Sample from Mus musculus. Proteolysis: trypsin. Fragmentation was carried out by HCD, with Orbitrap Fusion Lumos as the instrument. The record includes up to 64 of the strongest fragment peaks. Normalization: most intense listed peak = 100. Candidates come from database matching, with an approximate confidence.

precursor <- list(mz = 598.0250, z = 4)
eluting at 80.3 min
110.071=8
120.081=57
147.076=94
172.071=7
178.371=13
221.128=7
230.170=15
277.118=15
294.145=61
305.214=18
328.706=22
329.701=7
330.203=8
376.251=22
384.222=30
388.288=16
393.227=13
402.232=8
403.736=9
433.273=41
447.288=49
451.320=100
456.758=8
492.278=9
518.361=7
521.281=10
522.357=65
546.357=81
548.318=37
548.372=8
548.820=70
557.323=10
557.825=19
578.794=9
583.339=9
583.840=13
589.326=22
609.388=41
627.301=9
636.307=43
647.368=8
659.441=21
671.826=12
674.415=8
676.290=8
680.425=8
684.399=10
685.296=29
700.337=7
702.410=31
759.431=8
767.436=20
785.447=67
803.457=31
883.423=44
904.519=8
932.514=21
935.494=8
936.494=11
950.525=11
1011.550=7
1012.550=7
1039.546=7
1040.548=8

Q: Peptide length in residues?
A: It contains 17 residues.

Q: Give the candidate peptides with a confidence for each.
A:
1. [TMTpro]-AAVLS[Phospho]DS[Phospho]EDDAGNASAK[TMTpro]: high

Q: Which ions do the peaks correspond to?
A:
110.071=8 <unassigned>
120.081=57 <unassigned>
147.076=94 <unassigned>
172.071=7 <unassigned>
178.371=13 <unassigned>
221.128=7 <unassigned>
230.170=15 <unassigned>
277.118=15 <unassigned>
294.145=61 <unassigned>
305.214=18 <tag ion>
328.706=22 <unassigned>
329.701=7 <unassigned>
330.203=8 <unassigned>
376.251=22 <b1>
384.222=30 <unassigned>
388.288=16 <unassigned>
393.227=13 <unassigned>
402.232=8 <unassigned>
403.736=9 <unassigned>
433.273=41 <unassigned>
447.288=49 <b2>
451.320=100 <y1>
456.758=8 <unassigned>
492.278=9 <unassigned>
518.361=7 <a3>
521.281=10 <unassigned>
522.357=65 <y2>
546.357=81 <b3>
548.318=37 <unassigned>
548.372=8 <unassigned>
548.820=70 <unassigned>
557.323=10 <unassigned>
557.825=19 <unassigned>
578.794=9 <unassigned>
583.339=9 <unassigned>
583.840=13 <unassigned>
589.326=22 <unassigned>
609.388=41 <y3>
627.301=9 <unassigned>
636.307=43 <unassigned>
647.368=8 <unassigned>
659.441=21 <b4>
671.826=12 <unassigned>
674.415=8 <unassigned>
676.290=8 <unassigned>
680.425=8 <y4>
684.399=10 <unassigned>
685.296=29 <unassigned>
700.337=7 <unassigned>
702.410=31 <unassigned>
759.431=8 <unassigned>
767.436=20 <unassigned>
785.447=67 <unassigned>
803.457=31 <unassigned>
883.423=44 <unassigned>
904.519=8 <y7-H2O>
932.514=21 <unassigned>
935.494=8 <unassigned>
936.494=11 <unassigned>
950.525=11 <unassigned>
1011.550=7 <unassigned>
1012.550=7 <unassigned>
1039.546=7 <unassigned>
1040.548=8 <unassigned>

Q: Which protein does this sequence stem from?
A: Protein IWS1 homolog (Iws1, Q8C1D8), residues 339 to 355.